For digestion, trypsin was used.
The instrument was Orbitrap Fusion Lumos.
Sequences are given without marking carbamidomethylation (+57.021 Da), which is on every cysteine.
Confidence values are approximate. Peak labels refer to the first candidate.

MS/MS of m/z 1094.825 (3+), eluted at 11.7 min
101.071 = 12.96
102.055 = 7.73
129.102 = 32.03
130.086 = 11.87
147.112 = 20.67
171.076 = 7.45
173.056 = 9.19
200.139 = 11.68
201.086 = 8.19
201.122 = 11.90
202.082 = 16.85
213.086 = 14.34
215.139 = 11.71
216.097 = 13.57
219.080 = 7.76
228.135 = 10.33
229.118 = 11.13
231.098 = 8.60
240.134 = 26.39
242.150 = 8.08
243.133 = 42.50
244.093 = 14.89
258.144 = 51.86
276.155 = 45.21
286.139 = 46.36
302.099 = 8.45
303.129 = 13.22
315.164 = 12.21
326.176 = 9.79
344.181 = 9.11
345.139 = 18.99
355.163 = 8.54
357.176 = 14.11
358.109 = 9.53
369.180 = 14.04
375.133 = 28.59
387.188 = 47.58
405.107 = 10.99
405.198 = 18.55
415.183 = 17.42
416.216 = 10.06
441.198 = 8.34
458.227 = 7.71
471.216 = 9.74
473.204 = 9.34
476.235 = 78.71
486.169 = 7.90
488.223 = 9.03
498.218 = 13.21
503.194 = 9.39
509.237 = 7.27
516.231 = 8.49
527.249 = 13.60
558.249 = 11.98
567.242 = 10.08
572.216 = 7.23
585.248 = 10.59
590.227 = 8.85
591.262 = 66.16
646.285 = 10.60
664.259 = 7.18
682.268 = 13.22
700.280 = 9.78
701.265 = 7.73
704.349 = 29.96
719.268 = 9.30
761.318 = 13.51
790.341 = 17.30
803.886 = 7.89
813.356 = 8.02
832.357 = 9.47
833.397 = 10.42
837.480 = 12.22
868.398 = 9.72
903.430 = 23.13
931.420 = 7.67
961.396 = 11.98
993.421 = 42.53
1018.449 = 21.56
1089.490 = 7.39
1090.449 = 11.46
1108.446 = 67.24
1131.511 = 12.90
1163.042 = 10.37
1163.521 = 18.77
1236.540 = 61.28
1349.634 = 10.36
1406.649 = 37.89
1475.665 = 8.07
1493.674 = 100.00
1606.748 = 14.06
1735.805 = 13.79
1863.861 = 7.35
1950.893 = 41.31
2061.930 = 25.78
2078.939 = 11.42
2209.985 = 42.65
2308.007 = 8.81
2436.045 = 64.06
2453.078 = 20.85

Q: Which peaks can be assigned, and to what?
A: {"147.112": "y1", "276.155": "y2", "405.198": "y3", "476.235": "y4", "591.262": "y5", "704.349": "y6", "833.397": "y7", "993.421": "y8", "1108.446": "y9", "1236.540": "y10", "1349.634": "y11", "1406.649": "y12", "1493.674": "y13", "1606.748": "y14", "803.886": "y14(2+)", "1735.805": "y15", "868.398": "y15(2+)", "1863.861": "y16", "1950.893": "y17", "2078.939": "y18", "2209.985": "y19", "2453.078": "y21", "173.056": "b2", "286.139": "b3", "415.183": "b4", "516.231": "b5", "129.102": "y1-H2O", "130.086": "y1-NH3", "387.188": "y3-H2O", "458.227": "y4-H2O", "1090.449": "y9-H2O", "1475.665": "y13-H2O", "2061.930": "y18-NH3", "2308.007": "y20-NH3", "2436.045": "y21-NH3", "498.218": "b5-H2O", "585.248": "b6-H2O", "700.280": "b7-NH3", "813.356": "b8-NH3", "258.144": "a3", "200.139": "int. NL-CO", "201.086": "int. AE", "201.122": "int. IS", "202.082": "int. SN", "213.086": "int. ET-H2O", "215.139": "int. LE-CO", "216.097": "int. QS", "228.135": "int. NL", "229.118": "int. DL", "231.098": "int. ET", "242.150": "int. LQ", "243.133": "int. LE", "244.093": "int. QD", "303.129": "int. TSN", "315.164": "int. SNL", "344.181": "int. LET", "345.139": "int. SQE", "357.176": "int. LQD", "375.133": "int. QDM", "405.107": "int. DCE", "416.216": "int. TSNL", "471.216": "int. NLQD", "503.194": "int. QDMQ", "101.071": "immonium Q", "102.055": "immonium E"}

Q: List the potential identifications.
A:
1) GDLETSNLQDMQSQEISGLKDCEIDAEEK: 0.99

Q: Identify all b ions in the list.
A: b2, b3, b4 and b5.

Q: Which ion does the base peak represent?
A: The annotation at m/z 1493.674 is y13, which stands for the last 13 residues (SGLKDCEIDAEEK), charge 1+.